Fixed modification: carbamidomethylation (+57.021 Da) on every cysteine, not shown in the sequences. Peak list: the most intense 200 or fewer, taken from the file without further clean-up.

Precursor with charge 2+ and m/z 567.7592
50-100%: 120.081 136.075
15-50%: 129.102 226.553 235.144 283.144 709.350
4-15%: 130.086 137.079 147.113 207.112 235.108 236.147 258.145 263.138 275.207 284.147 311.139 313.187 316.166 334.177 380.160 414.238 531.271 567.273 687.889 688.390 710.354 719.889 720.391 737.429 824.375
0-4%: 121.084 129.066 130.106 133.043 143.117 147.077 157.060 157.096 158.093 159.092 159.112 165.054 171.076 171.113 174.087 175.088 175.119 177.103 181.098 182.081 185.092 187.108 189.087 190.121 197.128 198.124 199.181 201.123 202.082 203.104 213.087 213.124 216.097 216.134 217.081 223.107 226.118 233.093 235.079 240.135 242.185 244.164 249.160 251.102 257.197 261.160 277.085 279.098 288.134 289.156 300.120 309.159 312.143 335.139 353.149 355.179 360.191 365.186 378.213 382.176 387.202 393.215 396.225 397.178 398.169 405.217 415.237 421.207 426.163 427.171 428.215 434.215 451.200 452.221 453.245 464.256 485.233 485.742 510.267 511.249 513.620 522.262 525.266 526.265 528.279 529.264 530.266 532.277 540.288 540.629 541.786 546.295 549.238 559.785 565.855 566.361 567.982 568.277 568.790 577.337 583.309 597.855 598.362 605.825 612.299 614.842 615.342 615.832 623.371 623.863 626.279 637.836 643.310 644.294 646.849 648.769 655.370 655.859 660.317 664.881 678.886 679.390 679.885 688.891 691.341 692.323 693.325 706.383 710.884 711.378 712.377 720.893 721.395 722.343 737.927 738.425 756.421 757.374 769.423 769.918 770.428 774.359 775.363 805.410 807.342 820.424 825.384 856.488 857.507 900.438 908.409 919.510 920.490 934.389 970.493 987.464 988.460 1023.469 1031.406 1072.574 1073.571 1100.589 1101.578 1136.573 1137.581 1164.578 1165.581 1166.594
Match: FYDPSKTNY
Probability: 60%
Also possible: another sequence or form (prob. 40%)
Ions assigned:
136.075,imm Y
120.081,imm F
283.144,a2+
709.350,y6+
313.187,internal PSK
137.079,imm Y M+1
311.139,b2+
263.138,y4++
710.354,y6+ M+1
824.375,y7+
284.147,a2+ M+1
121.084,imm F M+1
185.092,internal PS
692.323,y6-NH3+
426.163,b3+
216.134,internal SK
525.266,y4+
528.279,internal PSKTN
428.215,internal DPSK
398.169,a3+
612.299,y5+
279.098,y2-NH3+
825.384,y7+ M+1
213.087,internal DP
182.081,y1+
300.120,internal DPS
355.179,y6++
693.325,y6-NH3+ M+1
216.097,internal TN
198.124,internal SK-H2O
312.143,b2+ M+1
157.096,internal PS-CO
526.265,y4+ M+1
691.341,y6-H2O+

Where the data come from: organism=Fervidobacterium pennivorans DSM 9078. Sample details: strain: DSM 9078; genome: CP003260. Protein digestion was performed with trypsin. Instrument used: Orbitrap Exploris 480.